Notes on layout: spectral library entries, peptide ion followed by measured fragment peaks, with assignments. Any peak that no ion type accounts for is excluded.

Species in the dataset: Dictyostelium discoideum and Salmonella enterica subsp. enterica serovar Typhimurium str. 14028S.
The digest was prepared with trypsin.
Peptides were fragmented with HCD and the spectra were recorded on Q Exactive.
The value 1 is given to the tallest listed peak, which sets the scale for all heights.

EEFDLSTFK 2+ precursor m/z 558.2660
> 102.0548 0.13 "a1"
> 120.0806 1.00 "F immonium"
> 129.1017 0.28 "y1-H2O"
> 130.0856 0.12 "y1-NH3"
> 147.1124 0.35 "y1"
> 173.1284 0.04 "LS-CO internal"
> 201.1231 0.13 "LS internal"
> 229.1179 0.04 "DL internal"
> 231.0965 0.18 "a2"
> 235.1073 0.04 "FD-CO internal"
> 241.0805 0.20 "b2-H2O"
> 259.0915 0.06 "b2"
> 263.1013 0.25 "FD internal"
> 294.1799 0.20 "y2"
> 388.1487 0.05 "b3-H2O"
> 395.2271 0.16 "y3"
> 482.2590 0.30 "y4"
> 503.1730 0.05 "b4-H2O"
> 595.3436 0.27 "y5"
> 692.3625 0.04 "y6-H2O"
> 710.3678 0.34 "y6"
> 857.4395 0.22 "y7"
Certainty: 99%

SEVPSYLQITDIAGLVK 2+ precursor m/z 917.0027
> 101.0708 0.04 "Q immonium"
> 102.0549 0.05 "E immonium"
> 129.1018 0.10 "y1-H2O"
> 130.0856 0.09 "y1-NH3"
> 136.0751 0.33 "Y immonium"
> 147.1121 0.17 "y1"
> 157.0965 0.05 "PS-CO internal"
> 167.0809 0.09 "PS-H2O internal"
> 185.0909 0.22 "PS internal"
> 189.0862 0.24 "a2"
> 217.0807 1.00 "b2"
> 223.1066 0.04 "SY-CO internal"
> 242.1488 0.09 "LQ internal"
> 246.1804 0.09 "y2"
> 251.1015 0.09 "SY internal"
> 316.1487 0.12 "b3"
> 330.1420 0.26 "PSY-H2O internal"
> 348.1536 0.38 "PSY internal"
> 416.2854 0.16 "y4"
> 461.2377 0.19 "PSYL internal"
> 487.3241 0.15 "y5"
> 589.2940 0.20 "PSYLQ internal"
> 600.4055 0.16 "y6"
> 645.2814 0.03 "b6-H2O"
> 750.9128 0.10 "y14-NH3²⁺"
> 759.4301 0.60 "y14²⁺"
> 808.9568 0.09 "y15²⁺"
> 816.4763 0.58 "y8"
> 929.5610 0.42 "y9"
> 1040.5876 0.12 "y10-NH3"
> 1057.6212 0.45 "y10"
> 1170.7081 0.39 "y11"
> 1333.7623 0.18 "y12"
> 1420.8003 0.18 "y13"
> 1517.8521 0.35 "y14"
Certainty: 99%

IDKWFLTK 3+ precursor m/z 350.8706
> 120.0805 0.27 "F immonium"
> 129.1018 1.00 "y1-H2O"
> 130.0859 0.28 "y1-NH3"
> 147.1121 0.49 "y1"
> 159.0908 0.08 "W immonium"
> 230.1487 0.09 "y2-H2O"
> 248.1594 0.32 "y2"
> 361.2442 0.18 "y3"
> 411.7454 0.10 "y6²⁺"
> 430.2077 0.11 "DKW internal"
> 447.2367 0.03 "WFL internal"
> 460.7504 0.03 "y7-NH3²⁺"
> 469.2591 0.15 "y7²⁺"
> 508.3116 0.18 "y4"
> 577.2712 0.04 "DKWF internal"
> 694.3883 0.38 "y5"
Certainty: 99%

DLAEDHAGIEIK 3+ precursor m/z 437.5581
> 102.0549 0.04 "E immonium"
> 110.0711 0.10 "H immonium"
> 129.1018 0.19 "y1-H2O"
> 130.0859 0.14 "y1-NH3"
> 147.1122 0.24 "y1"
> 173.0914 0.05 "AE-CO internal"
> 201.0871 0.04 "AE internal"
> 201.1225 1.00 "a2"
> 229.1172 0.09 "b2"
> 242.1854 0.03 "y2-H2O"
> 253.0913 0.04 "DH internal"
> 260.1956 0.20 "y2"
> 300.1558 0.03 "b3"
> 384.2220 0.07 "y7²⁺"
> 441.7356 0.08 "y8²⁺"
> 453.1701 0.04 "AEDH internal"
> 497.2523 0.05 "y9-H2O²⁺"
> 541.7753 0.21 "y10²⁺"
> 559.3420 0.07 "y5"
> 630.3805 0.09 "y6"
> 734.3052 0.02 "b7-H2O"
> 767.4322 0.03 "y7"
> 882.4609 0.03 "y8"
Certainty: 99%

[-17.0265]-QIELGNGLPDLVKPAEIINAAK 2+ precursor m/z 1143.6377
> 129.1018 0.06 "y1-H2O"
> 130.0859 0.02 "y1-NH3"
> 147.1119 0.08 "y1"
> 197.1274 0.05 "a2"
> 213.0853 0.02 "PD internal"
> 218.1486 0.08 "y2"
> 225.1224 0.05 "b2"
> 229.0915 0.03 "GNG internal"
> 285.1535 0.05 "LGN internal"
> 289.1852 0.07 "y3"
> 326.1694 0.13 "a3"
> 342.1756 0.06 "LGNG internal"
> 354.1638 0.14 "b3"
> 403.2274 0.13 "y4"
> 411.2225 0.02 "PAEI internal"
> 425.2369 0.07 "PDLV internal"
> 439.2534 0.03 "a4"
> 467.2485 0.12 "b4"
> 506.2544 0.02 "b5-H2O"
> 516.3088 0.07 "y5"
> 524.2635 0.10 "b5"
> 553.3301 0.03 "PDLVK internal"
> 629.4001 0.03 "y6"
> 638.3112 0.03 "b6"
> 678.3017 0.03 "b7-NH3"
> 695.3327 1.00 "b7"
> 739.9296 0.23 "y14²⁺"
> 790.4037 0.03 "b8-H2O"
> 791.3880 0.02 "b8-NH3"
> 808.4096 0.07 "b8"
> 824.9852 0.04 "y16²⁺"
> 926.5258 0.44 "y9"
> 967.0472 0.05 "y19²⁺"
> 1054.6174 0.20 "y10"
> 1135.1145 0.07 "prec-NH3²⁺"
> 1153.6807 0.06 "y11"
> 1266.7579 0.06 "y12"
> 1461.8146 0.04 "y14-NH3"
> 1478.8491 0.48 "y14"
Certainty: 99%